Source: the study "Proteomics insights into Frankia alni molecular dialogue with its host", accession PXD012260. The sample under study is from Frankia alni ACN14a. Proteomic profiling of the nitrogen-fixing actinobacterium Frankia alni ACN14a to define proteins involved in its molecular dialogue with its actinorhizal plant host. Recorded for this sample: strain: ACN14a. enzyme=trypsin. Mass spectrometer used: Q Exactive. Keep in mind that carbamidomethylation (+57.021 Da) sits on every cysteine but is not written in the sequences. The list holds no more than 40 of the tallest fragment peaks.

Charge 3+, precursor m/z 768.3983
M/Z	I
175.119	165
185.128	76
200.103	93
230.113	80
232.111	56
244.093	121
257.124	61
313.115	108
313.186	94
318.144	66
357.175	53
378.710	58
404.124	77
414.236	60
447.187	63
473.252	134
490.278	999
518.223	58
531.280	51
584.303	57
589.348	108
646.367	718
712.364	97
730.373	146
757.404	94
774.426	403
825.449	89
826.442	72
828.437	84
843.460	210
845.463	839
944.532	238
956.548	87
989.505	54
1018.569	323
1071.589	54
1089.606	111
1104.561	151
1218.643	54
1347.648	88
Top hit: LAQTSTQIIDQCVAQGVPFAR
Confidence: 0.99
PTMs: only the fixed ones
Monoisotopic mass: 2302.1740 Da
Precursor error: -0.4 ppm
Matched intensity: 83%
Cleavages seen: 14 of 20
Protein match: succinate dehydrogenase (sdhA, Q0RE27)
Taxon: Frankia alni
Order not shown by the fragments: L1-A2, S5-Q7, D10-Q11, P18-A20
Ions assigned: 490.278 is y4, 845.463 is y8, 646.367 is y6, 774.426 is y7, 944.532 is y9, 843.460 is b8, 175.119 is y1, 1104.561 is y10, 730.373 is b7, 473.252 is y4-NH3, 244.093 is internal DQ, 589.348 is y5, 712.364 is b7-H2O, 757.404 is y7-NH3, 313.186 is b3, 200.103 is internal AQ, 825.449 is b8-H2O, 1347.648 is y12, 956.548 is b9, 828.437 is y8-NH3, 230.113 is internal QT, 404.124 is internal DQC, 185.128 is b2, 257.124 is internal AQG, 414.236 is b4, 584.303 is b6-H2O, 357.175 is internal IDQ